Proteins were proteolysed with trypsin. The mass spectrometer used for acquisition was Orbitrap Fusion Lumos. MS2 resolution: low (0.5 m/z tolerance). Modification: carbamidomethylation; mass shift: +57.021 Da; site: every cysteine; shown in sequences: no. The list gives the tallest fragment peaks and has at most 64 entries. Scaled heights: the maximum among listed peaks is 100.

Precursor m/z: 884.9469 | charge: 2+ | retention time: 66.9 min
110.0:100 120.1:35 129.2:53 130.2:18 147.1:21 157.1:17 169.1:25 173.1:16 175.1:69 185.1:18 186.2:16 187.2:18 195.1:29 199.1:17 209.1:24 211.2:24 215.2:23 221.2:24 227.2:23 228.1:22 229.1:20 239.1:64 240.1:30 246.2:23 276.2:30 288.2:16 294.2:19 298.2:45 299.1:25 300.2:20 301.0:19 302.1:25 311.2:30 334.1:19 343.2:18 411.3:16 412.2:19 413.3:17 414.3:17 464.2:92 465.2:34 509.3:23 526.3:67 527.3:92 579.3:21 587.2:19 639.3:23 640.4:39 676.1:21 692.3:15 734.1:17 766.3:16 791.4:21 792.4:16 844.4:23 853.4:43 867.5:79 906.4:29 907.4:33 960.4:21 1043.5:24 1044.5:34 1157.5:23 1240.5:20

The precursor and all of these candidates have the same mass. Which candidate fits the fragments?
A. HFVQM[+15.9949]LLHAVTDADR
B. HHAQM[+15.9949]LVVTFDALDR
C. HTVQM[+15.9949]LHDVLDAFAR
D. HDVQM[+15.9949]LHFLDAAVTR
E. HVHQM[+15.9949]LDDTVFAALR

Candidate C.

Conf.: 99%
Ion assignments:
ion	m/z
y1 +R	175.1
y2 +A	246.2
y4 +AF	464.2
y5 +D	579.3
y6 +L	692.3
y7 +V	791.4
y8 +D	906.4
y9 +H	1043.5
b2 +HT	239.1
y1-H2O	157.1
b2-H2O	221.2
b8-H2O	960.4
a2	211.2
immonium F	120.1
y4 isotope	465.2